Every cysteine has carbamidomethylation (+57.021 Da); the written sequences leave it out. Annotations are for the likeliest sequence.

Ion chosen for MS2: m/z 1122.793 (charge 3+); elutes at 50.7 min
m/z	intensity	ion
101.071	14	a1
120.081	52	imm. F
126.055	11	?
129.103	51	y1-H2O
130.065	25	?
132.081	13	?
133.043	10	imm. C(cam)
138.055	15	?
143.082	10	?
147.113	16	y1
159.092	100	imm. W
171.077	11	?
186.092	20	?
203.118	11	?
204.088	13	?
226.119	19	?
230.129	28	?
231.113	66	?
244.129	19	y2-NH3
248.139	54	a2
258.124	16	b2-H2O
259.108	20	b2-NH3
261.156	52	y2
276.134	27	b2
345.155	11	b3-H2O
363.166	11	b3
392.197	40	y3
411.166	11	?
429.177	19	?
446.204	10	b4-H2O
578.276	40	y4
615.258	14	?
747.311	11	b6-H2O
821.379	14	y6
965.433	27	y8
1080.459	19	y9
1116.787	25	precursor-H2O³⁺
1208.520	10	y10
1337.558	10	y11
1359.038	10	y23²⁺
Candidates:
1. QFSTWDNDNDKFEGNCAEQDGSGWWMNK [0.90]
Chemical formula: C144H196N40O51S2
Theoretical neutral mass: 3365.3415 Da
Share of listed intensity explained: 70%
Backbone bonds with an ion: 12 of 27
Observed mass: 3365.357 Da
Order not fixed by the main ion series: Q1-F2, T4-W5, D6-A17, G21-S22, G23-W24

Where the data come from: Sample organism: Homo sapiens. Conditions of this sample: material: plasma; extract: strong anion exchange eluate, 0.8 M NaCl, chondroitinase ABC; method: Q Exactive, HCD. Precursor fragmentation: HCD.